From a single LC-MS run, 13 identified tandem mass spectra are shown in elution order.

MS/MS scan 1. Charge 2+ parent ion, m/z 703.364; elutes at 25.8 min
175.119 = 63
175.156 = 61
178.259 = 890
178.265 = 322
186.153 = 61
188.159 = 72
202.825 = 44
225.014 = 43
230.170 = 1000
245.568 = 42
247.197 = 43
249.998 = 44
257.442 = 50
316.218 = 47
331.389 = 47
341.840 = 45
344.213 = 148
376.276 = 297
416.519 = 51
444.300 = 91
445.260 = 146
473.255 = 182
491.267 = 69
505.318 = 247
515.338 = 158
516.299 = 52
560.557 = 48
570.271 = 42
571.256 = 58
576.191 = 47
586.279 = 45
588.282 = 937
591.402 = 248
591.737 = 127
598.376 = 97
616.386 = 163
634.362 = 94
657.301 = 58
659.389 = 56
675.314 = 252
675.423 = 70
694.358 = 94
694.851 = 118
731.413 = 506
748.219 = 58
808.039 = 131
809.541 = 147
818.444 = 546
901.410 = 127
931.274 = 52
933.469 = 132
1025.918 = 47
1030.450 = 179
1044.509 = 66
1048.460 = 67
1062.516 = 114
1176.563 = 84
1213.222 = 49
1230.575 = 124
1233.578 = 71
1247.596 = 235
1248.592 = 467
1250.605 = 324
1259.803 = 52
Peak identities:
mz,ion
376.276,y1
505.318,y2
634.362,y3
731.413,y4
818.444,y5
933.469,y6
1062.516,y7
344.213,b1
473.255,b2
588.282,b3
675.314,b4
901.410,b6
1030.450,b7
1044.509,y7-H2O
570.271,b3-H2O
571.256,b3-NH3
657.301,b4-H2O
316.218,a1
445.260,a2
694.358,precursor-H2O²⁺
694.851,precursor-NH3²⁺
230.170,cleaved tag
Sequences that fit:
* (+229.16)-NEDSPEEK(+229.16) [confident, 99%]
Modifications: a TMT 6/10/11-plex tag on the N-terminus and a TMT 6/10/11-plex tag on K8
Theoretical neutral mass: 1404.7138 Da
Protein's organism: Cricetulus griseus

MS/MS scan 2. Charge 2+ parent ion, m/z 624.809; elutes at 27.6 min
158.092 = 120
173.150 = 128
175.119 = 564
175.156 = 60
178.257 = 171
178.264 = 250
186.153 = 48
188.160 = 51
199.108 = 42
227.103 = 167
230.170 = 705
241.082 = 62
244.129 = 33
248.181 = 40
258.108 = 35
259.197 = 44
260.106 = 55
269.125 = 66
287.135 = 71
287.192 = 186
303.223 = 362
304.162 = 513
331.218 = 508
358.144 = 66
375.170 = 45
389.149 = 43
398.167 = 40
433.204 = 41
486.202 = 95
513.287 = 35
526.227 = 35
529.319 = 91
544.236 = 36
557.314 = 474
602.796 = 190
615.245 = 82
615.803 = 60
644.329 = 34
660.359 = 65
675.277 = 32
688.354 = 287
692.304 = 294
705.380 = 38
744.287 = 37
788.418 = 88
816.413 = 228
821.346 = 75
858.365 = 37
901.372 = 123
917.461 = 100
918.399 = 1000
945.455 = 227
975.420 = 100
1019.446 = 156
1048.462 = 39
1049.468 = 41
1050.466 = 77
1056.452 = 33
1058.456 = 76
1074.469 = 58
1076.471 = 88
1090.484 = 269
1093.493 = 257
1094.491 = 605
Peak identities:
mz,ion
175.119,y1
304.162,y2
433.204,y3
692.304,y5
821.346,y6
918.399,y7
331.218,b1
557.314,b3
688.354,b4
816.413,b5
945.455,b6
158.092,y1-NH3
287.135,y2-NH3
544.236,y4-NH3
675.277,y5-NH3
901.372,y7-NH3
303.223,a1
529.319,a3
660.359,a4
788.418,a5
917.461,a6
615.803,precursor-H2O²⁺
199.108,internal PE-CO
227.103,internal PE
258.108,internal QE
260.106,internal MQ
358.144,internal PEM
389.149,internal EMQ
486.202,internal PEMQ
615.245,internal PEMQE
744.287,internal PEMQEE
230.170,cleaved tag
Sequences that fit:
* (+229.16)-TPEMQEER [confident, 99%]
Modifications: a TMT 6/10/11-plex tag on the N-terminus
Theoretical neutral mass: 1247.6019 Da
Protein's organism: Cricetulus griseus

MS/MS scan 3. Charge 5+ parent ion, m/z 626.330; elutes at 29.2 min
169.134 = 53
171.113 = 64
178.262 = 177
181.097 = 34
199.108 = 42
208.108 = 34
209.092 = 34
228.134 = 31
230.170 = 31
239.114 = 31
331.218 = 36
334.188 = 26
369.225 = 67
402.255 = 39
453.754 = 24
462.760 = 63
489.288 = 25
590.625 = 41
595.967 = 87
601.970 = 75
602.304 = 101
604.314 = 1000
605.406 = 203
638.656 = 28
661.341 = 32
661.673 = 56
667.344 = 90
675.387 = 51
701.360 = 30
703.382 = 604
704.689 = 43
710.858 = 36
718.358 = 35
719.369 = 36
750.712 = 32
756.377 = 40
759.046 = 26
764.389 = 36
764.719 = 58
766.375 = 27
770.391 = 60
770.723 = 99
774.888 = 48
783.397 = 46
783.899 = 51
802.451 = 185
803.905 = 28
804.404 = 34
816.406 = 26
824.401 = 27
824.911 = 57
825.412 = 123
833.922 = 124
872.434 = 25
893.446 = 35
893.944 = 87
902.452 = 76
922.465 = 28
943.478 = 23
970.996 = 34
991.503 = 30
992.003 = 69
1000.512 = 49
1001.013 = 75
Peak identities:
mz,ion
369.225,y3
462.760,y7²⁺
719.369,y12²⁺
783.397,y13²⁺
833.922,y14²⁺
902.452,y15²⁺
601.970,y15³⁺
1000.512,y17²⁺
667.344,y17³⁺
331.218,b1
402.255,b2
489.288,b3
604.314,b4
703.382,b5
802.451,b6
453.754,y7-H2O²⁺
710.858,y12-NH3²⁺
774.888,y13-NH3²⁺
824.911,y14-H2O²⁺
825.412,y14-NH3²⁺
893.446,y15-H2O²⁺
893.944,y15-NH3²⁺
943.478,y16-NH3²⁺
991.503,y17-H2O²⁺
992.003,y17-NH3²⁺
675.387,a5
171.113,internal PT-CO
181.097,internal PT-H2O
199.108,internal PT
228.134,internal VQ
239.114,internal HT
334.188,internal PVH
230.170,cleaved tag
602.304,y15³⁺+i
783.899,y13²⁺+i
1001.013,y17²⁺+i
Sequences that fit:
* (+229.16)-TASDVVQPTPVHTQGQVNDENRRPPR [confident, 99%]
Modifications: a TMT 6/10/11-plex tag on the N-terminus
Theoretical neutral mass: 3126.6122 Da

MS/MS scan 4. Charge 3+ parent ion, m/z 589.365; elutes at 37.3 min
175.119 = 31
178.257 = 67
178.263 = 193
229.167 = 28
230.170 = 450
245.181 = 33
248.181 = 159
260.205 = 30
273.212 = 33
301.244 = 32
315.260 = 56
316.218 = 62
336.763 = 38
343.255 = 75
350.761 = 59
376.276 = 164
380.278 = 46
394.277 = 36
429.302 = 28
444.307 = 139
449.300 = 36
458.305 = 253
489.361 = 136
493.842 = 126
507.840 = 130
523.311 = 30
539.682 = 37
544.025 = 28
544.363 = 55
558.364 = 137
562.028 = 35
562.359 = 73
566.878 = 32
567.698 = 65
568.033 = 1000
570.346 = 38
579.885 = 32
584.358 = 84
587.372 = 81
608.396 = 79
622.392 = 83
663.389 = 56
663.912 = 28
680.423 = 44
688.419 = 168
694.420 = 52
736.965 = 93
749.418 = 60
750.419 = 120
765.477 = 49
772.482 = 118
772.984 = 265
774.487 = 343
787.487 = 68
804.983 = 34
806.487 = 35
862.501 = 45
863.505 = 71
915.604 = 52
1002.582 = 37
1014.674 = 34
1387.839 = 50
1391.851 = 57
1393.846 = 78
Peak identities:
mz,ion
376.276,y1
523.311,y2
343.255,b1
350.761,b2²⁺
394.277,b3²⁺
915.604,b4
458.305,b4²⁺
1014.674,b5
507.840,b5²⁺
558.364,b6²⁺
622.392,b7²⁺
587.372,y3-CH4SO
688.419,y4-CH4SO
787.487,y5-CH4SO
1002.582,y7-CH4SO
449.300,b4-H2O²⁺
315.260,a1
568.033,precursor-CH4SO³⁺
230.170,cleaved tag
Sequences that fit:
* (+229.16)-LK(+229.16)SQVTQM(+15.99)K(+229.16) [confident, 99%]
Modifications: a TMT 6/10/11-plex tag on the N-terminus, a TMT 6/10/11-plex tag on K2, oxidation on M8 and a TMT 6/10/11-plex tag on K9
Theoretical neutral mass: 1765.0740 Da

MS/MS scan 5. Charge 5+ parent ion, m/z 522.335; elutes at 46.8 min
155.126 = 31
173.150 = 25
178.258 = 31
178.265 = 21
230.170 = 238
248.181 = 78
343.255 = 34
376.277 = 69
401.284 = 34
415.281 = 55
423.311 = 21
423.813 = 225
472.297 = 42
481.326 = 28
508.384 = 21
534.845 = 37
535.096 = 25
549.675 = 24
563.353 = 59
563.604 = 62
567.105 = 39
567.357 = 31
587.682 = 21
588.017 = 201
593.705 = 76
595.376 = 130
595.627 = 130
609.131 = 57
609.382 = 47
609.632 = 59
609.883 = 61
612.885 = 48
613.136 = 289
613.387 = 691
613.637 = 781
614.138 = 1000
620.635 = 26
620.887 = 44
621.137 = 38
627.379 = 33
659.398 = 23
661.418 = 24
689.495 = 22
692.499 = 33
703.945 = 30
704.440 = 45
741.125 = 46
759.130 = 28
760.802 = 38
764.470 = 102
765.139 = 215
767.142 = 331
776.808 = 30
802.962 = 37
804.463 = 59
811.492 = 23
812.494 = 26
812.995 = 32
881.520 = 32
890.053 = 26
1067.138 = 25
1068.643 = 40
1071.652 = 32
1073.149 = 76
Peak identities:
mz,ion
376.277,y1
423.813,y3²⁺
481.326,y4²⁺
627.379,y6²⁺
890.053,y9²⁺
593.705,y9³⁺
343.255,b1
472.297,b2
415.281,b3²⁺
549.675,b8³⁺
881.520,b9²⁺
588.017,b9³⁺
230.170,cleaved tag
Sequences that fit:
* (+229.16)-LEK(+229.16)PAK(+229.16)YEDIK(+229.16)K(+229.16) [probable, 90%]
Modifications: a TMT 6/10/11-plex tag on the N-terminus, a TMT 6/10/11-plex tag on K3, a TMT 6/10/11-plex tag on K6, a TMT 6/10/11-plex tag on K11 and a TMT 6/10/11-plex tag on K12
Theoretical neutral mass: 2606.6385 Da

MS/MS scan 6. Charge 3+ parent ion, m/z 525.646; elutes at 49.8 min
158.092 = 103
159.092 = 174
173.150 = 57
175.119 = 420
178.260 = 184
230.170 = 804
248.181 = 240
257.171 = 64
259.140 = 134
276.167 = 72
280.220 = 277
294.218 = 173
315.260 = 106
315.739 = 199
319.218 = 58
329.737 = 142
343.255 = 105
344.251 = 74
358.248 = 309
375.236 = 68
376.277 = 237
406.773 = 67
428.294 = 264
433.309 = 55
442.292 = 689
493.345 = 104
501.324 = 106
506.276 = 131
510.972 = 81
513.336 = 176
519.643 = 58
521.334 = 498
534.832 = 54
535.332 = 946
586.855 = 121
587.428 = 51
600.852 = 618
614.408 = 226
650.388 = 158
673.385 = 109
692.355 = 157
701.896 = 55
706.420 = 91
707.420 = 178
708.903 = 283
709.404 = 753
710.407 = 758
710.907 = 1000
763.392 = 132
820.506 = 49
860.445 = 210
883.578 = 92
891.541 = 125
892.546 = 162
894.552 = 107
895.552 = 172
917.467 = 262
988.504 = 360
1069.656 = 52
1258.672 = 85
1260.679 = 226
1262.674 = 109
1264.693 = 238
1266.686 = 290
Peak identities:
mz,ion
175.119,y1
276.167,y2
375.236,y3
506.276,y4
692.355,y5
763.392,y6
860.445,y7
917.467,y8
988.504,y9
587.428,b1
294.218,b1²⁺
329.737,b2²⁺
358.248,b3²⁺
406.773,b4²⁺
883.578,b5
442.292,b5²⁺
1069.656,b6
535.332,b6²⁺
600.852,b7²⁺
650.388,b8²⁺
158.092,y1-NH3
259.140,y2-NH3
519.643,precursor-H2O³⁺
159.092,immonium W
230.170,cleaved tag
Sequences that fit:
* (+229.16)-K(+229.16)AGPAWMVTR [confident, 99%]
Modifications: a TMT 6/10/11-plex tag on the N-terminus and a TMT 6/10/11-plex tag on K1
Theoretical neutral mass: 1573.9168 Da

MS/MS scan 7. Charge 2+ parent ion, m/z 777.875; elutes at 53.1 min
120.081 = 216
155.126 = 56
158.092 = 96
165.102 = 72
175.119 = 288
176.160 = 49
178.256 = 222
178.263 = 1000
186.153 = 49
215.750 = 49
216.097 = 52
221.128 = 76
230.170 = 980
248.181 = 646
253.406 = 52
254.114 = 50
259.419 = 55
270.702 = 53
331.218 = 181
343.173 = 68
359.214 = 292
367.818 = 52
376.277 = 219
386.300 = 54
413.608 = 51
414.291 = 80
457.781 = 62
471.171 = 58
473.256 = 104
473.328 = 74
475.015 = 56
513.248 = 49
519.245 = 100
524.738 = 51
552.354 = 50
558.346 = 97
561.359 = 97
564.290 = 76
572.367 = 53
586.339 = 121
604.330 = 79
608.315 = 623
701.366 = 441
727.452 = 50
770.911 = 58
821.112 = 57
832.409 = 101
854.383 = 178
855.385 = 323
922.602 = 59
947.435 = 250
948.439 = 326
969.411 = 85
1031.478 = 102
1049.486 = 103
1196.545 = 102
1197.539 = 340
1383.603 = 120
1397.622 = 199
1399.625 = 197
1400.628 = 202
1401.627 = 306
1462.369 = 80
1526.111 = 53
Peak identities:
mz,ion
175.119,y1
608.315,y5
854.383,y7
969.411,y8
1196.545,y11
359.214,b1
473.256,b3
586.339,b4
701.366,b5
832.409,b6
947.435,b7
158.092,y1-NH3
343.173,y3-NH3
331.218,a1
558.346,a4
120.081,immonium F
230.170,cleaved tag
Sequences that fit:
* (+229.16)-EGGIDMDTFQGR [confident, 99%]
Modifications: a TMT 6/10/11-plex tag on the N-terminus
Theoretical neutral mass: 1553.7347 Da

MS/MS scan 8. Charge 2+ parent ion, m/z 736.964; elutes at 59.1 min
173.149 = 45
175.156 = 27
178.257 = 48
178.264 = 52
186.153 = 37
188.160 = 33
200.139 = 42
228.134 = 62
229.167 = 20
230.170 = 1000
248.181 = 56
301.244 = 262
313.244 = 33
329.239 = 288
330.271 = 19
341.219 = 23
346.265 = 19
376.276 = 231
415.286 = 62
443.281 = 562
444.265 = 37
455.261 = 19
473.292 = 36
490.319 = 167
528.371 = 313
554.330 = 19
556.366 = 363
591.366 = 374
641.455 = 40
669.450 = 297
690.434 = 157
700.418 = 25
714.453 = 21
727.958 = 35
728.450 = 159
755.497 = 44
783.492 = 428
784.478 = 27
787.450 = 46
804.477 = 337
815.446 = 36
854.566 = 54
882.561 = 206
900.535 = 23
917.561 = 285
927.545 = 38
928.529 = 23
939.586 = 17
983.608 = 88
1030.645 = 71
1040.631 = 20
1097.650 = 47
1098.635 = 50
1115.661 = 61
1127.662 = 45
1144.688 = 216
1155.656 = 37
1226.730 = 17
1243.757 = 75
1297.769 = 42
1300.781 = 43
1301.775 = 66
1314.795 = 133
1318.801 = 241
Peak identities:
mz,ion
376.276,y1
490.319,y2
591.366,y3
690.434,y4
804.477,y5
917.561,y6
1030.645,y7
1144.688,y8
329.239,b1
443.281,b2
556.366,b3
669.450,b4
783.492,b5
882.561,b6
983.608,b7
1097.650,b8
473.292,y2-NH3
787.450,y5-NH3
900.535,y6-NH3
1127.662,y8-NH3
301.244,a1
415.286,a2
528.371,a3
641.455,a4
755.497,a5
854.566,a6
727.958,precursor-H2O²⁺
728.450,precursor-NH3²⁺
200.139,internal NI-CO
228.134,internal NI
341.219,internal NIL
455.261,internal NILN
230.170,cleaved tag
Sequences that fit:
* (+229.16)-VNILNVTNK(+229.16) [confident, 99%]
Modifications: a TMT 6/10/11-plex tag on the N-terminus and a TMT 6/10/11-plex tag on K9
Theoretical neutral mass: 1471.9128 Da

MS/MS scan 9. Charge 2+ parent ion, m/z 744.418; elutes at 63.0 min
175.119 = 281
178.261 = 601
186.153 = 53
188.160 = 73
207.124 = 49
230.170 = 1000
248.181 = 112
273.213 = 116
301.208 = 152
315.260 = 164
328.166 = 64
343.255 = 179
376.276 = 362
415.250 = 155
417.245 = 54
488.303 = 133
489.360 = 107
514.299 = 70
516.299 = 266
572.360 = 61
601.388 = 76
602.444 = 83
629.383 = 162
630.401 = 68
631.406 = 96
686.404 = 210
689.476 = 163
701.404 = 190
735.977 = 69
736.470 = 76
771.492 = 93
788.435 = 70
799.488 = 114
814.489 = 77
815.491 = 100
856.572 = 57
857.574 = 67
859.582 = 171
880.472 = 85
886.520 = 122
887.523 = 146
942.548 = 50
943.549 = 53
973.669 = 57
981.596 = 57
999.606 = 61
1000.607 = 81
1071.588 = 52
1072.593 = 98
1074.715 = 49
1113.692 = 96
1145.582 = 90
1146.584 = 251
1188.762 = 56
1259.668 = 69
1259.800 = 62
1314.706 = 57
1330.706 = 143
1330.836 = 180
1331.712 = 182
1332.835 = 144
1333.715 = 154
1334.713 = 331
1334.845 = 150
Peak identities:
mz,ion
175.119,y1
417.245,y3
1145.582,y9
343.255,b1
572.360,b3
701.404,b4
814.489,b5
942.548,b6
1071.588,b7
315.260,a1
230.170,cleaved tag
943.549,b6+i
Sequences that fit:
* (+229.16)-ITQEIQELER [probable, 90%]
Modifications: a TMT 6/10/11-plex tag on the N-terminus
Theoretical neutral mass: 1486.8194 Da
Protein's organism: Cricetulus griseus
Probably mixed in: (+229.16)-ANTIGISLIK(+229.16) (2+, m/z 744.48): y1 376.276, b2 415.250, y2 489.360, b3 516.299, y3 602.444, b4 629.383, b5 686.404, y4 689.476, b6 799.488, y6 859.582, b7 886.520, b8 999.606

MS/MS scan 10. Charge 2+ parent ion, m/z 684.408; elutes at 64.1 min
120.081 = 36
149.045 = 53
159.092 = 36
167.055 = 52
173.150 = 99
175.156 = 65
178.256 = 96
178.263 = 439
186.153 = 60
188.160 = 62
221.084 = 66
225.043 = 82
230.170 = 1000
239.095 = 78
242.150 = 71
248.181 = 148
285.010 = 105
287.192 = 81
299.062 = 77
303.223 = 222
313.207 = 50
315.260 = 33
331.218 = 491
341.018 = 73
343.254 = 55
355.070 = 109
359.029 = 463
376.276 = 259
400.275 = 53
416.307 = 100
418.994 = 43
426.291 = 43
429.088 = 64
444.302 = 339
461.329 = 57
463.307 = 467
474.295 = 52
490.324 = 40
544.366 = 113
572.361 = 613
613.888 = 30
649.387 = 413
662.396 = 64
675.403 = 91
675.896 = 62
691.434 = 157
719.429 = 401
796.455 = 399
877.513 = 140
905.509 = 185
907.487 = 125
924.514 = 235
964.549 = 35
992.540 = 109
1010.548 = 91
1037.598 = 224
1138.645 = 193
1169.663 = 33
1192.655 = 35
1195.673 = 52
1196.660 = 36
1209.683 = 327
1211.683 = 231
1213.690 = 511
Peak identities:
mz,ion
376.276,y1
463.307,y2
649.387,y3
796.455,y4
924.514,y5
1037.598,y6
331.218,b1
444.302,b2
572.361,b3
719.429,b4
905.509,b5
992.540,b6
907.487,y5-NH3
426.291,b2-H2O
303.223,a1
416.307,a2
544.366,a3
691.434,a4
877.513,a5
964.549,a6
675.403,precursor-H2O²⁺
675.896,precursor-NH3²⁺
242.150,internal LQ
120.081,immonium F
159.092,immonium W
230.170,cleaved tag
Sequences that fit:
* (+229.16)-TLQFWSK(+229.16) [confident, 99%]
Modifications: a TMT 6/10/11-plex tag on the N-terminus and a TMT 6/10/11-plex tag on K7
Theoretical neutral mass: 1366.8015 Da
Protein's organism: Cricetulus griseus

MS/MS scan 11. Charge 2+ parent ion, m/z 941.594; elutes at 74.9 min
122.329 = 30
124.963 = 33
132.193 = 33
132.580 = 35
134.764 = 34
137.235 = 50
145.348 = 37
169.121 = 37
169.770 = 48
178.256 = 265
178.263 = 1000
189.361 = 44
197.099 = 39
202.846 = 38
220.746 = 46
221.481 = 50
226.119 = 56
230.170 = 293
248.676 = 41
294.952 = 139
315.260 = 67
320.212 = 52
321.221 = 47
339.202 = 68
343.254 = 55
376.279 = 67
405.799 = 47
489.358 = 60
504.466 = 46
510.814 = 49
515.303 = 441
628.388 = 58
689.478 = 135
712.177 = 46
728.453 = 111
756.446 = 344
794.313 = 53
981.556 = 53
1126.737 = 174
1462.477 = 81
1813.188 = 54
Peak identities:
mz,ion
376.279,y1
489.358,y2
689.478,y4
1126.737,y8
343.254,b1
515.303,b3
628.388,b4
756.446,b5
981.556,b7
315.260,a1
728.453,a5
339.202,internal LQP
230.170,cleaved tag
Sequences that fit:
* (+229.16)-IGDLQPQIVSLLK(+229.16) [confident, 99%]
Modifications: a TMT 6/10/11-plex tag on the N-terminus and a TMT 6/10/11-plex tag on K13
Theoretical neutral mass: 1881.1705 Da

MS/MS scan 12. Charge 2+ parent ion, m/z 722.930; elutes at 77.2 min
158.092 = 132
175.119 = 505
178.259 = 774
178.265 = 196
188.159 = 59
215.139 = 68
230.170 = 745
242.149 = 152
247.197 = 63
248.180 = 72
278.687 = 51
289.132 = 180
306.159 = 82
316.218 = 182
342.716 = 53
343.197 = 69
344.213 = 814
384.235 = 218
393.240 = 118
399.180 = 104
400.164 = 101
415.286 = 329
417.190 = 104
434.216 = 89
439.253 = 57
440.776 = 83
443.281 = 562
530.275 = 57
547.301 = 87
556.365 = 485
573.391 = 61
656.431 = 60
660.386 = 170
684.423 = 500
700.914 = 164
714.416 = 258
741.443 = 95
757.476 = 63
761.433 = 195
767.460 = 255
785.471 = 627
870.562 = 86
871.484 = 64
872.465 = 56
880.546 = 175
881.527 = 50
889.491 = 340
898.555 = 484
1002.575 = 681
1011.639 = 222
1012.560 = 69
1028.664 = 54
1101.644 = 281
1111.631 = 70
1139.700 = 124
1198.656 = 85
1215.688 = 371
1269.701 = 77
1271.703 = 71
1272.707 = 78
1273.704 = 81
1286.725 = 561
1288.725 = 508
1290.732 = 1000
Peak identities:
mz,ion
175.119,y1
306.159,y2
434.216,y3
547.301,y4
660.386,y5
761.433,y6
889.491,y7
1002.575,y8
1101.644,y9
344.213,b1
443.281,b2
556.365,b3
684.423,b4
785.471,b5
898.555,b6
1011.639,b7
1139.700,b8
158.092,y1-NH3
289.132,y2-NH3
417.190,y3-NH3
530.275,y4-NH3
871.484,y7-H2O
872.465,y7-NH3
767.460,b5-H2O
880.546,b6-H2O
881.527,b6-NH3
316.218,a1
415.286,a2
656.431,a4
757.476,a5
870.562,a6
714.416,precursor-NH3²⁺
215.139,internal TL
242.149,internal LQ
343.197,internal LQT
230.170,cleaved tag
Sequences that fit:
* (+229.16)-NVLQTLLQMR [confident, 99%]
Modifications: a TMT 6/10/11-plex tag on the N-terminus
Theoretical neutral mass: 1443.8435 Da

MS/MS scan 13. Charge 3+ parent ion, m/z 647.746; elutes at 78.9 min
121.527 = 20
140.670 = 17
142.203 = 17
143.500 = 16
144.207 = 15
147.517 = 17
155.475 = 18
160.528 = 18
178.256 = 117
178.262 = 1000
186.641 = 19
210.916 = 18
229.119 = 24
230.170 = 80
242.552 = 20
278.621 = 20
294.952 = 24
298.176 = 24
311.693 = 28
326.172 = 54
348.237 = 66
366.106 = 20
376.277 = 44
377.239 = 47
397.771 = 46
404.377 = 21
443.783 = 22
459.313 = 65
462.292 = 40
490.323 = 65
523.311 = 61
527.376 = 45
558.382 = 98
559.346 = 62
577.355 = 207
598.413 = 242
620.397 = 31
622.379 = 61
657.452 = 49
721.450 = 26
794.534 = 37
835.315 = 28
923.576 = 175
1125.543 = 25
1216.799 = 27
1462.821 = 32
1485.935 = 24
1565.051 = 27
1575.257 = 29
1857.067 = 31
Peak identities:
mz,ion
376.277,y1
523.311,y2
622.379,y3
311.693,y3²⁺
721.450,y4
527.376,b3
598.413,b4
794.534,b6
923.576,b7
459.313,y2-CH4SO
558.382,y3-CH4SO
657.452,y4-CH4SO
326.172,internal PVE
230.170,cleaved tag
Sequences that fit:
* (+229.16)-ILAAPVELALVVM(+15.99)K(+229.16) [confident, 99%]
Modifications: a TMT 6/10/11-plex tag on the N-terminus, oxidation on M13 and a TMT 6/10/11-plex tag on K14
Theoretical neutral mass: 1940.2150 Da

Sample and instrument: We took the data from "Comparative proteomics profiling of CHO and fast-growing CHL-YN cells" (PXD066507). Sample source (organism): Cricetulus griseus. Sample details: tmt channels: CHO-K1-IgG cells, CHL-YN-IgG cells, lung tissue (triplicates); fraction: 23. Proteins were subjected to digestion with trypsin. Fragmentation was carried out by HCD, with Orbitrap Fusion Lumos as the instrument.